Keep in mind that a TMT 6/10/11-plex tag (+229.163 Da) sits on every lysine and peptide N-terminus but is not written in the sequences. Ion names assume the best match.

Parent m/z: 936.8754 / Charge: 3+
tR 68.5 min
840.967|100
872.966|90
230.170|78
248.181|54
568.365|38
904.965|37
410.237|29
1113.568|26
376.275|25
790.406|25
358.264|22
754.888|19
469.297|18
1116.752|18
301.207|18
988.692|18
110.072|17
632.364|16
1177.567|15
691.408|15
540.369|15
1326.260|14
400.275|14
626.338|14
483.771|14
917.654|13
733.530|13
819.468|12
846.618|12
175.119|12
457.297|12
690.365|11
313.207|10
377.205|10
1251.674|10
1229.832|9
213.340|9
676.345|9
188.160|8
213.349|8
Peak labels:
- 110.07: imm(H)
- 230.17: tag ion
- 301.21: b1
- 358.26: y1-H2O
- 376.28: y1
- 400.28: b2
- 410.24: b6++
- 457.30: b3
- 483.77: b7++
- 626.34: b10++
- 690.37: b11++
- 691.41: b5
- 733.53: y2
- 754.89: b12++
- 790.41: b13++
- 819.47: b6
- 846.62: y3
- 917.65: y4
- 988.69: y5
- 1116.75: y6
- 1229.83: y7
- 1251.67: b10
Suggested sequence: AVGPHQFLGDQEAIQAAIKK
Match probability: 99%
Alternative assignments: nothing close
Mods: only the fixed ones
Formula: C119[13C]12H213N30[15N]3O34
Monoisotopic mass: 2807.6266 Da
Precursor mass error: -7.9 ppm
Share of listed intensity explained: 46%
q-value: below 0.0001
Neutral mass: 2807.604 Da
Order not fixed by the main ion series: P4-H5, L8-D10

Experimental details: The sample material stems from Equus caballus. Recorded for this sample: strain: Warmblood; material: gluteus medius muscle; mixed groups: myofibrillar myopathy and control horses in one TMT10 set; extract: RIPA buffer protein extract, tryptic peptides. Digestion enzyme: trypsin. Tandem mass spectra were obtained on Q Exactive HF.